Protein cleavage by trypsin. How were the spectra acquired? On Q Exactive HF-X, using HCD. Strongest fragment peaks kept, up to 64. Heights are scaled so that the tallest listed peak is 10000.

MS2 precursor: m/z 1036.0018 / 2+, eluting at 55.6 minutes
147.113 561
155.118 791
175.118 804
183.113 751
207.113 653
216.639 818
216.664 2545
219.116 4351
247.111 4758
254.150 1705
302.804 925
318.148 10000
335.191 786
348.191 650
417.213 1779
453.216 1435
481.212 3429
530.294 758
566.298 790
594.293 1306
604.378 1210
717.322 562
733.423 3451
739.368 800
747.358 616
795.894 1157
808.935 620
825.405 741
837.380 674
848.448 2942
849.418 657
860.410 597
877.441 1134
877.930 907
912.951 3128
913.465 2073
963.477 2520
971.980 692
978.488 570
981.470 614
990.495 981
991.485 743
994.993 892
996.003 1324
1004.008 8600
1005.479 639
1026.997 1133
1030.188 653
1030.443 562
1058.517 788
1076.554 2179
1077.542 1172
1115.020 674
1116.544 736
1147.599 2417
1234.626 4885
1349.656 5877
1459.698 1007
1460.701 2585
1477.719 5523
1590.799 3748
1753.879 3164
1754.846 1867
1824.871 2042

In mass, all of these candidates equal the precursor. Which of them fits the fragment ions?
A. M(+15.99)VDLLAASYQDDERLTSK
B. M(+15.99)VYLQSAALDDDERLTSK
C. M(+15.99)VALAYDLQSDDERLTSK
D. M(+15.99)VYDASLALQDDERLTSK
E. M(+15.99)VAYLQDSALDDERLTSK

Answer E: M(+15.99)VAYLQDSALDDERLTSK.

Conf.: 0.99
Annotation: {"y1": 147.11, "b2-CH4SO": 183.11, "a2": 219.12, "b2": 247.11, "b3-CH4SO": 254.15, "b3": 318.15, "y3": 335.19, "internal AYL": 348.19, "b4-CH4SO": 417.21, "a4": 453.22, "b4": 481.21, "b5-CH4SO": 530.29, "a5": 566.30, "b5": 594.29, "y5": 604.38, "y6": 733.42, "y13²⁺": 739.37, "y14²⁺": 795.89, "b7": 837.38, "y7": 848.45, "b15-NH3²⁺": 860.41, "y15²⁺": 877.44, "y16²⁺": 912.95, "y8": 963.48, "p-CH4SO²⁺": 1004.01, "p-H2O²⁺": 1027.00, "y9": 1076.55, "y10": 1147.60, "y11": 1234.63, "y12": 1349.66, "y13-H2O": 1459.70, "y13-NH3": 1460.70, "y13": 1477.72, "y14": 1590.80, "y15": 1753.88}